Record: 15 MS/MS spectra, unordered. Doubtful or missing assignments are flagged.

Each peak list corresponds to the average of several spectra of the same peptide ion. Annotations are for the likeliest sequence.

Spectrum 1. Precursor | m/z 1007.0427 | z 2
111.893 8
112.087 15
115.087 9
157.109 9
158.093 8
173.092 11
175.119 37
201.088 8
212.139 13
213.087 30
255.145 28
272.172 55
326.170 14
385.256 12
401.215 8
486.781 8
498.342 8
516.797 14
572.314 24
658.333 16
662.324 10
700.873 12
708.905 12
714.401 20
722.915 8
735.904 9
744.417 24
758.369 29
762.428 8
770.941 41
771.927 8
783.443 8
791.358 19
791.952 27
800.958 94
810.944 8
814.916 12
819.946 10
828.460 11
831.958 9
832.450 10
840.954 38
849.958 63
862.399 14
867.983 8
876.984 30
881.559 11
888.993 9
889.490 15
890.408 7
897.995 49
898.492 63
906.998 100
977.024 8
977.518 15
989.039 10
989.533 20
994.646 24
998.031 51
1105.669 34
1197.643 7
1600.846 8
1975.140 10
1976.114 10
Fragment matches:
175.119  y1
272.172  y2
385.256  y3
498.342  y4
881.559  y8
994.646  y9
890.408  b9
157.109  y1-H2O
158.093  y1-NH3
255.145  y2-NH3
1105.669  y10-H2O
862.399  a9
998.031  precursor-H2O^2
326.170  int PDI
112.087  R-NH3 immonium
Peptide call: AEPDIAALAELAALQLLPR plus a potassium ion in place of a proton (+37.956 Da), site not determined
Chance of being right: 90%
Other candidates: none close

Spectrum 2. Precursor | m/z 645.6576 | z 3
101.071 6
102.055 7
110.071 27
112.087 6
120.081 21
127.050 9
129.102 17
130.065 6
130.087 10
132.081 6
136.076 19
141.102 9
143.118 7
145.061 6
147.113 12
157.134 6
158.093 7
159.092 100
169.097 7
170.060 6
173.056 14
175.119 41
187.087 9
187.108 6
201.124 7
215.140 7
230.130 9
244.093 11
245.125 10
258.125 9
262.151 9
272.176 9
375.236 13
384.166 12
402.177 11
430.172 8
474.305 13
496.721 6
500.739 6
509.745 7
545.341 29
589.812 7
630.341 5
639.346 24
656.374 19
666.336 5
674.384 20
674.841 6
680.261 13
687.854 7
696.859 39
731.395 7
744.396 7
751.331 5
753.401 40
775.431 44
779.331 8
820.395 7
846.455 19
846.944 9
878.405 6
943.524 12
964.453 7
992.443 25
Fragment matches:
175.119  y1
262.151  y2
375.236  y3
474.305  y4
545.341  y5
674.384  y6
775.431  y7
943.524  y9
696.859  y13^2
753.401  y14^2
173.056  b2
244.093  b3
430.172  b4
680.261  b6
779.331  b7
878.405  b8
992.443  b9
158.093  y1-NH3
245.125  y2-NH3
656.374  y6-H2O
687.854  y13-H2O^2
744.396  y14-H2O^2
145.061  a2
402.177  a4
751.331  a7
964.453  a9
141.102  int PA-CO
169.097  int PA
201.124  int IS
230.130  int AW-CO
258.125  int AW
102.055  E immonium
112.087  R-NH3 immonium
159.092  W immonium
Peptide call: GDAWIDVVNPATEAVISR with a sodium ion in place of a proton (+21.982 Da) (unlocalised)
Chance of being right: 99%
Other candidates: none close

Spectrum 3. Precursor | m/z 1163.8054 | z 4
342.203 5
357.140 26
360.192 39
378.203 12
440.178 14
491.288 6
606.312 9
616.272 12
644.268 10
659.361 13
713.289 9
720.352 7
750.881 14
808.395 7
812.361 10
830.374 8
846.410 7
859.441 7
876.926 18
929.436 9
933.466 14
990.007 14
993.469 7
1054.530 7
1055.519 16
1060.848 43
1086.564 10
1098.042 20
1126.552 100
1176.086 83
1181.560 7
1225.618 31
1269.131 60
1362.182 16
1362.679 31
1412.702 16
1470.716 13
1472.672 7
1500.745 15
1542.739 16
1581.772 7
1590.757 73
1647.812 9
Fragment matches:
360.192  y3
659.361  y5
859.441  y7
1086.564  y9
1500.745  y12
750.881  y12^2
808.395  y13^2
876.926  y14^2
933.466  y15^2
990.007  y16^2
1054.530  y17^2
1098.042  y18^2
1126.552  y19^2
1176.086  y20^2
1225.618  y21^2
1269.131  y22^2
1362.182  y23^2
1412.702  y24^2
1590.757  y28^2
1060.848  y28^3
378.203  b3
491.288  b4
606.312  b5
720.352  b6
1472.672  b13
1581.772  y28-H2O^2
993.469  b9-H2O
1181.560  b11-H2O
342.203  int ILD
357.140  int PGSD
644.268  int PGSDTW
1362.679  y23^2 iso1
Peptide call: YTILDNGSFTSC(+57.02)LPGSDTWSVVGSEIIHDREEQVAEIWNAR
Chance of being right: 99%
Other candidates: none close
Modified residues: carbamidomethylation on C12

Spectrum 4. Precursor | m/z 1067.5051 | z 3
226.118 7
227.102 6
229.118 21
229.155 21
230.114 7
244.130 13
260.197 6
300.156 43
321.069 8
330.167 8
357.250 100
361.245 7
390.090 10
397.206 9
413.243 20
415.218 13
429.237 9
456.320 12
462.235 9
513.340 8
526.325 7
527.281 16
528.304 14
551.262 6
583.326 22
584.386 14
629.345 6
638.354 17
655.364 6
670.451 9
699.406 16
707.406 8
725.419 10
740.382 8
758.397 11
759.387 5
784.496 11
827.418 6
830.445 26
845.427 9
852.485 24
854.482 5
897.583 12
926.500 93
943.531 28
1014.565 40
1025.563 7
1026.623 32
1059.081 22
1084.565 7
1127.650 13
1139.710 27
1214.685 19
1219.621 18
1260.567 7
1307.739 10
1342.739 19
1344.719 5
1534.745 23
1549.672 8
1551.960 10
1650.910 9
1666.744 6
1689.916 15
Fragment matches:
260.197  y2
357.250  y3
456.320  y4
513.340  y5
584.386  y6
699.406  y7
415.218  b4
528.304  b5
629.345  b6
758.397  b7
845.427  b8
397.206  b4-H2O
740.382  b7-H2O
827.418  b8-H2O
1260.567  b13-H2O
330.167  int SEI
429.237  int VSEI
759.387  b7 iso1
Peptide call: VVSEITESN(+0.98)GSSSM(+15.99)ASVC(+57.02)GASLALM(+15.99)DAGVPIK
Chance of being right: 90%
Other candidates: none close
Modified residues: deamidation on N9, oxidation on M14, carbamidomethylation on C18 and oxidation on M25

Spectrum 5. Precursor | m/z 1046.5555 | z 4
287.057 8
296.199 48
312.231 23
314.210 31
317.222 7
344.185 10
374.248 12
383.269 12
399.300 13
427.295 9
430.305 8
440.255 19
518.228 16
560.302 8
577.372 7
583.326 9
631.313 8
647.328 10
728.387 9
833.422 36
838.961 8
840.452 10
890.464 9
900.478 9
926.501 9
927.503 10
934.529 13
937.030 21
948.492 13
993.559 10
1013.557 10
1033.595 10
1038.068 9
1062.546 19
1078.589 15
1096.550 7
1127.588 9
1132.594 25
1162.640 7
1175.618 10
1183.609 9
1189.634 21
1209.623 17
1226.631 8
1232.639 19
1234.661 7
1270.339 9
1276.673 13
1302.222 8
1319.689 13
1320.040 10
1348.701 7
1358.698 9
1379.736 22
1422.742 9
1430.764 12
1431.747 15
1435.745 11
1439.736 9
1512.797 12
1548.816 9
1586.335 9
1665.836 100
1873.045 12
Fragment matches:
430.305  y4
577.372  y5
934.529  y8
1033.595  y9
1162.640  y10
1348.701  y12
1435.745  y13
1548.816  y14
838.961  y15^2
1873.045  y17
937.030  y17^2
993.559  y18^2
1430.764  y26^2
312.231  b3
383.269  b4
900.478  b9
1013.557  b10
518.228  int PSFAD
631.313  int PSFADI
Peptide call: VVIAPSFADIFYGNSFNNQLLPVKLSDAEVDELFALVK
Chance of being right: 90%
Other candidates: none close
Modified residues: none

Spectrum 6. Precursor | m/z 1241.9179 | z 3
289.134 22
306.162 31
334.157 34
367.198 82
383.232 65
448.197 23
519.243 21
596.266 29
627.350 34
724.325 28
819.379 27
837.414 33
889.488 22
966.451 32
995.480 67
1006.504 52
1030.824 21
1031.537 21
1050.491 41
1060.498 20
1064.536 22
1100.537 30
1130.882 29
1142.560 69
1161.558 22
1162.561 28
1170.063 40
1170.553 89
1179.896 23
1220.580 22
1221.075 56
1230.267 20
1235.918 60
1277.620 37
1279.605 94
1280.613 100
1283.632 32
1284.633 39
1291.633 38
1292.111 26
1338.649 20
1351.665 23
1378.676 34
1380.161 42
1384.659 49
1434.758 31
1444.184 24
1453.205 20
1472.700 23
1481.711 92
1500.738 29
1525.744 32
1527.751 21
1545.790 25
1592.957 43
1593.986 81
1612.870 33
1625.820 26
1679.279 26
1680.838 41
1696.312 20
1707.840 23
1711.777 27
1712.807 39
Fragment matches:
367.198  y3
596.266  y5
724.325  y6
837.414  y7
995.480  y9
1142.560  y10
1279.605  y11
1378.676  y12
1525.744  y13
1006.504  y18^2
1170.063  y21^2
1220.580  y22^2
1130.882  y31^3
1179.896  y32^3
334.157  b2
1284.633  b11
1712.807  b15
1050.491  b19^2
1291.633  b23^2
1444.184  b26^2
1500.738  b27^2
1679.279  b30^2
1707.840  b31^2
819.379  y7-H2O
1161.558  y21-NH3^2
1472.700  y27-NH3^2
306.162  a2
1235.918  precursor-H2O^3
1170.553  y21^2 iso1
1221.075  y22^2 iso1
1280.613  y11 iso1
Peptide call: WFN(+0.98)ADKGFGFITPDDGSKDVFVHFSAIQNDGYK
Chance of being right: 90%
Other candidates: none close
Modified residues: deamidation on N3

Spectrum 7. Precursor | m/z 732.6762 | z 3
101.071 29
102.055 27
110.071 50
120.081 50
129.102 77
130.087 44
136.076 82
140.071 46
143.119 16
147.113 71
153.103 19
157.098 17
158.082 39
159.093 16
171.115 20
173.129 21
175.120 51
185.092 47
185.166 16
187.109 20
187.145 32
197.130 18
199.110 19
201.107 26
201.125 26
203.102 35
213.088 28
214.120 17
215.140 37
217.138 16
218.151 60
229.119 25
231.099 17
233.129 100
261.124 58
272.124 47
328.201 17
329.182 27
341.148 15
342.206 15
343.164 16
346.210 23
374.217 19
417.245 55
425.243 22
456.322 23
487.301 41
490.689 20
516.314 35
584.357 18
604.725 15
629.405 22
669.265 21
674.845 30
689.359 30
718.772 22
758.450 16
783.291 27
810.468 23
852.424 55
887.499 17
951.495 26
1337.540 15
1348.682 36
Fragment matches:
147.113  y1
218.151  y2
346.210  y3
417.245  y4
516.314  y5
629.405  y6
758.450  y7
1348.682  y12
674.845  y12^2
231.099  b2
129.102  y1-H2O
130.087  y1-NH3
201.125  y2-NH3
328.201  y3-H2O
329.182  y3-NH3
213.088  b2-H2O
102.055  a1
203.102  a2
341.148  int PEN
342.206  int EIV
343.164  int ENV
101.071  Q immonium
136.076  Y immonium
Peptide call: ETPYEPMPENVEEIVAQAK + a sodium ion in place of a proton (+21.982 Da) (site open)
Chance of being right: 99%
Other candidates: none close

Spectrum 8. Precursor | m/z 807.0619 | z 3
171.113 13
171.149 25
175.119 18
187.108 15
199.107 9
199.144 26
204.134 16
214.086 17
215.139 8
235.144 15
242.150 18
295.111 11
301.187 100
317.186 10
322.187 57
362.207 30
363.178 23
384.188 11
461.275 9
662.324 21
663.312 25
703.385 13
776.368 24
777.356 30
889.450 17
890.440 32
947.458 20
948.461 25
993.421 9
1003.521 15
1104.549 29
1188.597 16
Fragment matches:
175.119  y1
322.187  y2
662.324  y5
777.356  y6
890.440  y7
1003.521  y8
1188.597  y10
199.144  b2
362.207  b3
461.275  b4
171.149  a2
384.188  int PTGQ
Peptide call: VVYVC(+57.02)SPNNPTGQLIN(+0.98)PQDFR
Chance of being right: 90%
Other candidates: VVYVC(+57.02)SPNNPTGQLINPQ(+0.98)DFR, 5%
Modified residues: carbamidomethylation on C5 and deamidation on N16

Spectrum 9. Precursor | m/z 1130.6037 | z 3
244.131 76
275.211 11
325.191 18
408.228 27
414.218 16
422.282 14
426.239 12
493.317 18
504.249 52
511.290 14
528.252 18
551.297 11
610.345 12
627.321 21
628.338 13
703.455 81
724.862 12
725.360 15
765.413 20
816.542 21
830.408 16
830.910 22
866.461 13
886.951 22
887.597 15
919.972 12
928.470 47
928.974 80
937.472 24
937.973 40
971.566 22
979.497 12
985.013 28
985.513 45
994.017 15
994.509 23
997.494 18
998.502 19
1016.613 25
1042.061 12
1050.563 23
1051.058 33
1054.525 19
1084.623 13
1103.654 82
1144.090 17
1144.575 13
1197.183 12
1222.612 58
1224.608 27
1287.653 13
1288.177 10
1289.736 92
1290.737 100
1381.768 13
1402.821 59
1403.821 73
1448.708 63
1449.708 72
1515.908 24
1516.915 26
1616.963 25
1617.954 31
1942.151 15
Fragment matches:
275.211  y2
422.282  y3
493.317  y4
703.455  y6
816.542  y7
887.597  y8
1016.613  y9
1103.654  y10
1289.736  y11
1402.821  y12
1515.908  y13
1616.963  y14
1942.151  y17
971.566  y17^2
1084.623  y19^2
1197.183  y22^2
1381.768  y25^2
414.218  b3
765.413  b6
866.461  b7
997.494  b8
1054.525  b9
1222.612  b11
1448.708  b13
724.862  b13^2
830.910  b15^2
937.973  b17^2
994.509  b18^2
1051.058  b19^2
1144.090  b20^2
1287.653  b23^2
610.345  b5-H2O
979.497  b8-H2O
928.974  b17-H2O^2
985.513  b18-H2O^2
1042.061  b19-H2O^2
725.360  b13^2 iso1
998.502  b8 iso1
1144.575  b20^2 iso1
1290.737  y11 iso1
1403.821  y12 iso1
1449.708  b13 iso1
1516.915  y13 iso1
1617.954  y14 iso1
Peptide call: YLHTLHTMGPAPEPN(+0.98)LTILWSEALPIAFKK
Chance of being right: 99%
Other candidates: none close
Modified residues: deamidation on N15

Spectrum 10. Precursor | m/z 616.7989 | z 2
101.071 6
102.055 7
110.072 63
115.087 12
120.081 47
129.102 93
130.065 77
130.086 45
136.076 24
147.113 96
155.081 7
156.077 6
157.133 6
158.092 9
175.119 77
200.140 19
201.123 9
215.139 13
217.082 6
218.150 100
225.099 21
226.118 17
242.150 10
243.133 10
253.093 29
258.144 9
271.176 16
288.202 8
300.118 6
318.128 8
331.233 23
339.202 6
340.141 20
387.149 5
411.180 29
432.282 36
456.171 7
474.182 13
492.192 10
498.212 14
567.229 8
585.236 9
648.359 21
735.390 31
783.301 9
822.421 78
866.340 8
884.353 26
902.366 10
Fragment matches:
147.113  y1
218.150  y2
331.233  y3
432.282  y4
648.359  y6
735.390  y7
822.421  y8
411.180  b3
498.212  b4
902.366  b8
129.102  y1-H2O
130.086  y1-NH3
200.140  y2-H2O
201.123  y2-NH3
567.229  b5-H2O
783.301  b7-H2O
884.353  b8-H2O
215.139  int TI
217.082  int SE
225.099  int HS
300.118  int SET-H2O
318.128  int SET
340.141  int W(+15.99)H
102.055  E immonium
110.072  H immonium
Peptide call: AW(+15.99)HSSSETIAK
Chance of being right: 95%
Other candidates: none close
Modified residues: oxidation on W2

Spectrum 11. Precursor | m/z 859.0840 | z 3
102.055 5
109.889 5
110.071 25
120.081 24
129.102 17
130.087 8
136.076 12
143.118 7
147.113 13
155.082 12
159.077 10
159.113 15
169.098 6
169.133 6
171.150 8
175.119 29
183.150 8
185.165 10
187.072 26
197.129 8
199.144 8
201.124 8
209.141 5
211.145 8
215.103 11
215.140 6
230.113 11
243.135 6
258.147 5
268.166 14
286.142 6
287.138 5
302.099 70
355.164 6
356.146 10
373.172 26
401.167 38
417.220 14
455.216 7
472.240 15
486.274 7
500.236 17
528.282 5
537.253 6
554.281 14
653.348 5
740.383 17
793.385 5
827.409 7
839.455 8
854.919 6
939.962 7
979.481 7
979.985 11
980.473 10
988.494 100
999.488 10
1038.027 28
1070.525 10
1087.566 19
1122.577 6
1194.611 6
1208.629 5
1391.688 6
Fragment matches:
175.119  y1
417.220  y4
554.281  y5
653.348  y6
740.383  y7
839.455  y8
187.072  b2
302.099  b3
401.167  b4
500.236  b5
537.253  y5-NH3
159.077  a2
373.172  a4
472.240  a5
268.166  int PGL
286.142  int VGE
486.274  int PGLFA
102.055  E immonium
110.071  H immonium
120.081  F immonium
Peptide call: GEDVVVPGLFAVGEIAC(+79.97)VSVHGANR
Chance of being right: 90%
Other candidates: none close
Modified residues: phosphorylation on C17

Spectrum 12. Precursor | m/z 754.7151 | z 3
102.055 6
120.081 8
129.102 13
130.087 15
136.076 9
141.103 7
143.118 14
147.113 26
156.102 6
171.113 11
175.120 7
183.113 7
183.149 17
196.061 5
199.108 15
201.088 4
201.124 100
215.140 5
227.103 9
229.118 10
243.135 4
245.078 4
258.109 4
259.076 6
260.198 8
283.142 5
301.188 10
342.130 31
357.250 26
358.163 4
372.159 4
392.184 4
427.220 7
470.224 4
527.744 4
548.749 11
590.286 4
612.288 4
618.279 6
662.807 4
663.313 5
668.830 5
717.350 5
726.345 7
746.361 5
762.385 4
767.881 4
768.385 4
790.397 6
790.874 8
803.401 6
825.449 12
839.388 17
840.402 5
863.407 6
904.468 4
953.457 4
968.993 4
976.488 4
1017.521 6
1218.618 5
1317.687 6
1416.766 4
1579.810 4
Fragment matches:
147.113  y1
260.198  y2
357.250  y3
825.449  y8
1218.618  y11
1317.687  y12
1416.766  y13
1579.810  y14
904.468  y16^2
968.993  y17^2
1017.521  y18^2
229.118  b2
129.102  y1-H2O
130.087  y1-NH3
201.124  a2
199.108  int PE-CO
227.103  int PE
245.078  int ED
283.142  int PAN
342.130  int PED
358.163  int EDI
372.159  int ANAD
392.184  int DIY
618.279  int PEDIY
717.350  int PEDIYV
102.055  E immonium
136.076  Y immonium
Peptide call: DLPEDIYVVIEIPANADPIK plus a potassium ion in place of a proton (+37.956 Da), site not determined
Chance of being right: 99%
Other candidates: none close

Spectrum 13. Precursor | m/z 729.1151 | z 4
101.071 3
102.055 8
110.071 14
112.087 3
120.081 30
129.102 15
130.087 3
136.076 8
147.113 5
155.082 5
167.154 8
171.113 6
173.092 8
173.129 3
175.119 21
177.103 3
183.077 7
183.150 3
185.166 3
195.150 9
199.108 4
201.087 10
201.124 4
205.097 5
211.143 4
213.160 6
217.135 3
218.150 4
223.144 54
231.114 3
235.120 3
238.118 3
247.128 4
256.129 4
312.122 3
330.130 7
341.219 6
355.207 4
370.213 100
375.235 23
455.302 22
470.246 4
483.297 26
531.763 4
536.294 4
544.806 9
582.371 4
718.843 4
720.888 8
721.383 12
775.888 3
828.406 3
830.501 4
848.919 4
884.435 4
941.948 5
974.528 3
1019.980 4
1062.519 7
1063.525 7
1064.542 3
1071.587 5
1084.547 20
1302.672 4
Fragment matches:
147.113  y1
218.150  y2
355.207  y3
828.406  y7
1062.519  y9
531.763  y9^2
848.919  y15^2
201.087  b2
330.130  b3
129.102  y1-H2O
130.087  y1-NH3
201.124  y2-NH3
775.888  y14-NH3^2
183.077  b2-H2O
312.122  b3-H2O
102.055  a1
173.092  a2
238.118  int PTG-H2O
256.129  int PTG
101.071  Q immonium
110.071  H immonium
120.081  F immonium
1063.525  y9 iso1
1064.542  y9 iso2
Peptide call: EAEFPTGIMLQQ(+0.98)HAIAIPHC(+57.02)EAIHAK
Chance of being right: 70%
Other candidates: EAEFPTGIMLQ(+0.98)QHAIAIPHC(+57.02)EAIHAK, 20%

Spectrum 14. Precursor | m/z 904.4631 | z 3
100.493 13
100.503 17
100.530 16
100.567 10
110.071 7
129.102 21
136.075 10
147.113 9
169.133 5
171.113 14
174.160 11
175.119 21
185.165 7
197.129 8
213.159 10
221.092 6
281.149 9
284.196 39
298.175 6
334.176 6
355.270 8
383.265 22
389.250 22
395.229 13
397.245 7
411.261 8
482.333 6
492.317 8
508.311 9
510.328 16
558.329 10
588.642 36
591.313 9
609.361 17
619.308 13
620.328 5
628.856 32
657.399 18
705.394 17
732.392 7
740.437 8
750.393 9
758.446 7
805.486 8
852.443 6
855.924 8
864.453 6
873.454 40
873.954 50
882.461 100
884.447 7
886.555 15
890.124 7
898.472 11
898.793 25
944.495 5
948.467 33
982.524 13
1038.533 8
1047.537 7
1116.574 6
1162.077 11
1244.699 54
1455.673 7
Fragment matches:
175.119  y1
389.250  y3
944.495  y8
628.856  y10^2
882.461  y15^2
221.092  b2
334.176  b3
619.308  b6
732.392  b7
948.467  b9
1455.673  b14
884.447  b16^2
1162.077  b21^2
873.454  y15-H2O^2
873.954  y15-NH3^2
1038.533  y18-NH3^2
1116.574  y20-NH3^2
591.313  a6
898.793  precursor-NH3^3
171.113  int GL
185.165  int VI-CO
213.159  int VI
110.071  H immonium
136.075  Y immonium
Peptide call: YGLEGVITDPHTGDRRPLTEDTLR
Chance of being right: 90%
Other candidates: none close
Modified residues: none

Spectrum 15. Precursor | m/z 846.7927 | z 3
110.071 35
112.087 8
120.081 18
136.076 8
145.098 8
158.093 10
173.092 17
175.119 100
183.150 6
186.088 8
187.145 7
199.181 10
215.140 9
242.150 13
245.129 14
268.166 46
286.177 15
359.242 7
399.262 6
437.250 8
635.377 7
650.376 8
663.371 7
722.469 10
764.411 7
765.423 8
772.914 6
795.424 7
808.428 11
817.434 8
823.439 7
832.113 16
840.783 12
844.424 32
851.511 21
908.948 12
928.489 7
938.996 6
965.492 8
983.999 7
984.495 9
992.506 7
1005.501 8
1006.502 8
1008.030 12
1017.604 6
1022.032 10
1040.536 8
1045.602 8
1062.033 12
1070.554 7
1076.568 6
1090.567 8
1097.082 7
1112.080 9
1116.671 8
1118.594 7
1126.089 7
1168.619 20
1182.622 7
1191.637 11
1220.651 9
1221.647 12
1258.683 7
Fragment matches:
175.119  y1
359.242  y3
722.469  y6
851.511  y7
1070.554  y18^2
173.092  b2
286.177  b3
399.262  b4
1090.567  b19^2
1126.089  b20^2
1182.622  b21^2
158.093  y1-NH3
1005.501  y17-NH3^2
1118.594  y19-NH3^2
268.166  b3-H2O
145.098  a2
840.783  precursor-H2O^3
187.145  int TL-CO
215.140  int TL
110.071  H immonium
112.087  R-NH3 immonium
120.081  F immonium
Peptide call: ATLLIETLPAVFQMD(+43.99)EILHALR
Chance of being right: 90%
Other candidates: none close
Modified residues: carboxylation on D15

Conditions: Source organism: Escherichia coli. The data were collected using HCD fragmentation.